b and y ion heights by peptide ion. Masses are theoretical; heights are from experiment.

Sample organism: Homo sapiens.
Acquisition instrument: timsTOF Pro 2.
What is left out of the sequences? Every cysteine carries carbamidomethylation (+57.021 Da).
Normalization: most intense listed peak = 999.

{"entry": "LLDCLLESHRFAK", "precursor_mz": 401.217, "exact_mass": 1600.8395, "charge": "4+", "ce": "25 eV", "ms2": {"365.218": [696, "y3"], "373.209": [744, "y6^2"], "494.272": [909, "y8^2"], "502.233": [482, "b4"], "521.319": [572, "y4"], "615.317": [413, "b5"], "630.830": [999, "y10^2"], "658.378": [207, "y5"], "728.401": [489, "b6"], "745.410": [717, "y6"], "874.453": [441, "y7"], "987.537": [262, "y8"]}}

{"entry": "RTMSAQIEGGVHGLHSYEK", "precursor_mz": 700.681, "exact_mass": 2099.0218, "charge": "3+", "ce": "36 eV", "ms2": {"439.219": [279, "y3"], "485.741": [805, "y8^2"], "516.251": [563, "b10^2"], "526.251": [593, "y4"], "535.275": [520, "y9^2"], "592.296": [678, "y11^2"], "634.314": [533, "b12^2"], "656.818": [224, "y12^2"], "662.825": [599, "b13^2"], "663.310": [605, "y5"], "675.324": [999, "b6"], "719.367": [720, "b14^2"], "776.394": [430, "y6"], "777.389": [327, "y14^2"], "787.896": [720, "b15^2"], "788.408": [61, "b7"], "831.412": [497, "b16^2"], "833.415": [448, "y7"], "917.451": [85, "b8"], "970.474": [557, "y8"], "977.465": [545, "b18^2"], "1031.494": [484, "b10"], "1130.562": [648, "b11"], "1183.585": [436, "y11"], "1312.628": [345, "y12"]}}

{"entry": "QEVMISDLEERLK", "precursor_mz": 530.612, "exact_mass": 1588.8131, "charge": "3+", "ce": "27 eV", "ms2": {"258.108": [935, "b2"], "337.695": [457, "y5^2"], "357.177": [487, "b3"], "394.237": [551, "y6^2"], "416.298": [397, "y3"], "451.751": [679, "y7^2"], "495.267": [995, "y8^2"], "545.341": [367, "y4"], "551.809": [905, "y9^2"], "617.329": [692, "y10^2"], "666.863": [521, "y11^2"], "674.383": [999, "y5"], "731.385": [687, "y12^2"], "787.467": [192, "y6"], "803.360": [205, "b7"], "902.494": [563, "y7"], "989.526": [363, "y8"], "1102.610": [166, "y9"], "1233.651": [85, "y10"]}}

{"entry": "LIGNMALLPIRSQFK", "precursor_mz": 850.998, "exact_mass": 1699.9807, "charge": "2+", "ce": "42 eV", "ms2": {"294.181": [313, "y2"], "398.240": [432, "b4"], "509.272": [277, "y4"], "529.280": [218, "b5"], "600.317": [320, "b6"], "665.373": [376, "y5"], "713.401": [340, "b7"], "778.457": [363, "y6"], "826.486": [198, "b8"], "875.510": [999, "y7"], "988.594": [293, "y8"], "1101.678": [534, "y9"], "1172.715": [254, "y10"], "1192.724": [152, "b11"], "1303.755": [82, "y11"], "1474.820": [346, "y13"], "1554.882": [178, "b14"]}}

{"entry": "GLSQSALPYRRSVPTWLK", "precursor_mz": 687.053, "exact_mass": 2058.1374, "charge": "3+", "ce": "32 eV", "ms2": {"258.145": [298, "b3"], "386.203": [279, "b4"], "446.276": [295, "y3"], "473.235": [256, "b5"], "615.341": [228, "b11^2"], "644.377": [279, "y5"], "657.357": [239, "b7"], "658.857": [259, "b12^2"], "701.901": [321, "y11^2"], "708.391": [310, "b13^2"], "758.443": [512, "y12^2"], "793.962": [245, "y13^2"], "807.442": [324, "b15^2"], "830.477": [329, "y7"], "837.478": [231, "y14^2"], "900.481": [256, "b16^2"], "901.507": [492, "y15^2"], "917.473": [203, "b9"], "945.023": [875, "y16^2"], "957.023": [999, "b17^2"], "1001.565": [104, "y17^2"], "1073.574": [177, "b10"]}}

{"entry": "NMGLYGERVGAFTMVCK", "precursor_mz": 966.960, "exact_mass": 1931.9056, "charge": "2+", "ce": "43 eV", "ms2": {"246.091": [556, "b2"], "307.143": [782, "y2"], "537.252": [634, "y4"], "785.368": [652, "y6"], "913.427": [652, "y8"], "1012.495": [730, "y9"], "1020.493": [417, "b9"], "1077.515": [999, "b10"], "1168.597": [408, "y10"], "1354.661": [313, "y12"], "1396.668": [704, "b13"], "1527.708": [539, "b14"], "1626.777": [330, "b15"]}}

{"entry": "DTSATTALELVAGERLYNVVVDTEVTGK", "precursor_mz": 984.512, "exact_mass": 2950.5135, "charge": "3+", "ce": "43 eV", "ms2": {"476.199": [579, "b5"], "648.284": [310, "b7"], "749.368": [455, "y7"], "761.368": [448, "b8"], "848.436": [999, "y8"], "889.968": [882, "y16^2"], "890.410": [462, "b9"], "925.486": [613, "y17^2"], "947.504": [599, "y9"], "975.021": [627, "y18^2"], "1003.015": [992, "b19^2"], "1031.563": [751, "y19^2"], "1046.573": [207, "y10"], "1096.084": [917, "y20^2"], "1102.563": [510, "b11"], "1152.626": [772, "y21^2"], "1160.616": [165, "y11"], "1188.145": [827, "y22^2"], "1230.621": [296, "b13"], "1238.668": [951, "y23^2"], "1289.192": [172, "y24^2"], "1324.711": [386, "y25^2"], "1368.227": [861, "y26^2"]}}

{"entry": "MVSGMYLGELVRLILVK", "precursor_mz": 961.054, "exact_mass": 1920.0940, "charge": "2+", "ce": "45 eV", "ms2": {"246.181": [566, "y2"], "359.265": [593, "y3"], "375.170": [633, "b4"], "472.349": [493, "y4"], "669.273": [513, "b6"], "741.535": [526, "y6"], "782.358": [633, "b7"], "839.379": [446, "b8"], "840.603": [773, "y7"], "953.687": [366, "y8"], "1082.730": [213, "y9"], "1139.751": [999, "y10"], "1252.835": [493, "y11"], "1336.675": [446, "b12"], "1562.843": [599, "b14"]}}

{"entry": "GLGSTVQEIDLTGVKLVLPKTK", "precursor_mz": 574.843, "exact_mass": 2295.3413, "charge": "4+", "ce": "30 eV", "ms2": {"228.134": [503, "b3"], "248.160": [41, "y2"], "315.166": [394, "b4"], "376.255": [256, "y3"], "416.214": [329, "b5"], "473.308": [317, "y4"], "515.282": [435, "b6"], "541.868": [573, "y10^2"], "586.392": [288, "y5"], "592.392": [638, "y11^2"], "643.341": [305, "b7"], "648.934": [378, "y12^2"], "685.461": [187, "y6"], "706.448": [999, "y13^2"], "762.990": [544, "y14^2"], "772.384": [361, "b8"], "798.545": [244, "y7"], "806.451": [682, "b16^2"], "827.511": [479, "y15^2"], "885.468": [479, "b9"], "891.540": [414, "y16^2"], "926.640": [231, "y8"], "941.075": [422, "y17^2"], "1000.495": [520, "b10"], "1025.708": [231, "y9"], "1063.625": [349, "y20^2"], "1082.730": [146, "y10"], "1183.777": [211, "y11"], "1411.888": [309, "y13"]}}

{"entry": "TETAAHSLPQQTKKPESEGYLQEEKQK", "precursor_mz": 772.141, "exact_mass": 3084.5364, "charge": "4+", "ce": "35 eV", "ms2": {"403.266": [442, "y3"], "518.757": [878, "b10^2"], "532.309": [706, "y4"], "611.278": [814, "b6"], "661.352": [956, "y5"], "761.405": [685, "b14^2"], "789.410": [185, "y6"], "846.926": [799, "y14^2"], "1011.000": [785, "b19^2"], "1025.526": [999, "y17^2"], "1092.532": [549, "b20^2"], "1306.669": [364, "y22^2"]}}

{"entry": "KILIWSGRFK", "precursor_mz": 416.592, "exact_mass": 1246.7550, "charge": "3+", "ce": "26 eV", "ms2": {"297.672": [588, "y5^2"], "327.721": [757, "b5^2"], "390.711": [625, "y6^2"], "447.253": [999, "y7^2"], "468.354": [497, "b4"], "503.795": [534, "y8^2"], "507.304": [789, "y4"], "560.337": [484, "y9^2"], "594.336": [516, "y5"], "780.415": [588, "y6"], "893.499": [338, "y7"], "1006.583": [333, "y8"]}}